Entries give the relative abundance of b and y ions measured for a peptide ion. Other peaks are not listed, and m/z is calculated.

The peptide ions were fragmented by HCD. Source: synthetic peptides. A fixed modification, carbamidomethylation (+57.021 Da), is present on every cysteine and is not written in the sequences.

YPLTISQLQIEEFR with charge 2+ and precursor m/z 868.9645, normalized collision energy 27
175.12/60(y1) 261.12/380(b2) 322.19/180(y2) 374.21/230(b3) 451.23/130(y3) 475.26/300(b4)
580.27/190(y4) 588.34/170(b5) 675.37/50(b6) 682.36/20(y11^2) 693.36/170(y5) 738.91/30(y12^2)
787.43/500(y13^2) 803.43/80(b7) 821.42/290(y6) 916.51/60(b8) 934.50/310(y7) 1044.57/50(b9)
1062.56/220(y8) 1149.59/999(y9) 1157.66/40(b10) 1262.67/410(y10) 1286.70/20(b11) 1363.72/450(y11)
1415.74/20(b12) 1476.81/220(y12) 1573.86/20(y13)

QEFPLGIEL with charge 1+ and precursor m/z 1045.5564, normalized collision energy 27
258.11/60(b2) 261.14/10(y2) 405.18/140(b3) 431.25/20(y4) 502.23/30(b4) 615.31/70(b5)
641.39/999(y6) 672.34/130(b6) 785.42/320(b7) 788.46/320(y7) 914.46/120(b8)

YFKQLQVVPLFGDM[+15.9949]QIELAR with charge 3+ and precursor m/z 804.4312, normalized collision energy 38
175.12/999(y1) 246.16/301(y2) 284.15/36(b4^2) 311.14/265(b2) 359.24/433(y3) 404.72/205(b6^2)
439.23/60(b3) 454.26/48(b7^2) 488.28/650(y4) 567.29/361(b4) 601.37/470(y5) 680.38/217(b5)
729.43/457(y6) 808.44/445(b6) 876.46/325(y7) 907.50/590(b7) 991.49/60(y8) 1006.57/180(b8)
1048.51/493(y9) 1195.58/277(y10) 1308.66/60(y11) 1405.71/205(y12)

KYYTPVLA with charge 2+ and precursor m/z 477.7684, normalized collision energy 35
203.14/859(y2) 292.17/60(b2) 327.17/50(b5^2) 399.26/40(y4) 433.24/40(b7^2) 455.23/110(b3)
556.28/789(b4) 653.33/210(b5) 752.40/999(b6) 865.48/80(b7)

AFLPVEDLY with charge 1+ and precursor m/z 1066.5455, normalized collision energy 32
182.08/90(y1) 219.11/639(b2) 295.17/180(y2) 332.20/330(b3) 429.25/200(b4) 528.32/60(b5)
539.23/90(y4) 735.36/999(y6) 772.39/190(b7) 848.44/130(y7)

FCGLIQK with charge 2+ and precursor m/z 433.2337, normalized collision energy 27
147.11/130(y1) 275.17/200(y2) 308.11/220(b2) 359.70/110(y6^2) 365.13/100(b3) 388.26/140(y3)
478.21/80(b4) 501.34/50(y4) 558.36/999(y5) 591.30/30(b5) 718.39/689(y6)

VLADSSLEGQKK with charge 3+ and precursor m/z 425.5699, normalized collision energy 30
147.11/140(y1) 213.16/320(b2) 275.21/180(y2) 351.71/90(y6^2) 395.23/140(y7^2) 403.27/20(y3)
438.74/619(y8^2) 460.29/470(y4) 496.26/460(y9^2) 531.77/999(y10^2) 588.32/370(y11^2) 589.33/609(y5)
702.41/420(y6) 789.45/420(y7) 876.48/460(y8) 991.51/350(y9) 1062.54/120(y10)

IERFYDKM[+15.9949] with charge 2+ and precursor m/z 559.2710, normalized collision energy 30
166.05/879(y1) 243.13/110(b2) 294.15/290(y2) 399.24/120(b3) 409.18/90(y3) 412.70/40(b6^2)
438.21/110(y6^2) 476.75/170(b7^2) 502.73/80(y7^2) 546.30/70(b4) 572.24/30(y4) 709.37/230(b5)
719.31/50(y5) 824.39/999(b6) 875.41/60(y6) 952.49/679(b7) 1004.45/50(y7)

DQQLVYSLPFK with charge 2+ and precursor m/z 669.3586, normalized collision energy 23
147.11/70(y1) 244.09/569(b2) 294.18/40(y2) 372.15/669(b3) 391.23/649(y3) 427.24/10(y7^2)
485.24/569(b4) 504.32/190(y4) 547.82/130(y9^2) 584.30/330(b5) 591.35/300(y5) 611.85/20(y10^2)
747.37/90(b6) 754.41/999(y6) 834.40/60(b7) 853.48/799(y7) 947.48/50(b8) 966.57/579(y8)
1094.62/400(y9)